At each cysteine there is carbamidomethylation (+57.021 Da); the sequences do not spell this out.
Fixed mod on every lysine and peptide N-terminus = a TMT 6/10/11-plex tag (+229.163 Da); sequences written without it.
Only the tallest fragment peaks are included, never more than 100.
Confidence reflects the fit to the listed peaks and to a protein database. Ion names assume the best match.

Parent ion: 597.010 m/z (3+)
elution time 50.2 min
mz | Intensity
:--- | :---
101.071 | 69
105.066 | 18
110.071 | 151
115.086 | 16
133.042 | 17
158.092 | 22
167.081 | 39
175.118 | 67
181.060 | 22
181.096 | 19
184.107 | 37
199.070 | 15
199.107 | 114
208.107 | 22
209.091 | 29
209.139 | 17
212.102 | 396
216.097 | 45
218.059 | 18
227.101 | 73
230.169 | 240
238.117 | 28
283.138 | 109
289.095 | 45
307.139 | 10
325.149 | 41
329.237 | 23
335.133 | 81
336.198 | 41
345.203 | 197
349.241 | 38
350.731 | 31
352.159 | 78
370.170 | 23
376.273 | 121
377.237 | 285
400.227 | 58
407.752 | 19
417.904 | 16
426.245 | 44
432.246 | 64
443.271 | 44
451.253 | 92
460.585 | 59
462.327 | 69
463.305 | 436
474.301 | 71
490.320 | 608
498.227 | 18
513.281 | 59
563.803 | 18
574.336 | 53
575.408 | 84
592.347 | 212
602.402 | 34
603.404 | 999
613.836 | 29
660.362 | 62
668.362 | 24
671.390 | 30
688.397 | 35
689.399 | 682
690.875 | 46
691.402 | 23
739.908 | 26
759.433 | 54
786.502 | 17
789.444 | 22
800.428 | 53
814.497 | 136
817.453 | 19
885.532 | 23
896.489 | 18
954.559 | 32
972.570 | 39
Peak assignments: immonium Q 101.07; int PN-CO 184.11; int PE-CO 199.11; int PE-H2O 209.09; int PN 212.10; int SQ 216.10; int PE 227.10; whole tag 230.17; int PNA 283.14; y4-H2O++ 336.20; y4++ 345.20; a1+ 349.24; int PNAS 370.17; y1+ 376.27; b1+ 377.24; y5-H2O++ 400.23; a2+ 462.33; y2+ 463.31; b2+ 490.32; int PNASQ 498.23; y3-H2O+ 574.34; a3+ 575.41; y3+ 592.35; b3+ 603.40; y4-H2O+ 671.39; y4+ 689.40; a5+ 786.50; y5-NH3+ 800.43; b5+ 814.50; y5+ 817.45; b6+ 885.53; b7-H2O+ 954.56; b7+ 972.57
Sequence: FLIPNASQPESK (confidence 0.99)
Modifications: only the fixed ones
Theoretical neutral mass: 1788.0187 Da
Intensity explained: 77%
Bonds covered: 10 of 11
Measured neutral mass: 1788.008 Da

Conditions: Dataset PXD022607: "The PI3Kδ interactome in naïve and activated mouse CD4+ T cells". Organism: Mus musculus. Recorded for this sample: material: CD4+ T cell blasts; extract: streptavidin affinity purification; mixed: p110δ-AviTag vs control pull-down, unstimulated vs TCR-stimulated. Enzymatic digestion was performed using trypsin. Fragmentation: HCD; instrument: Q Exactive Plus.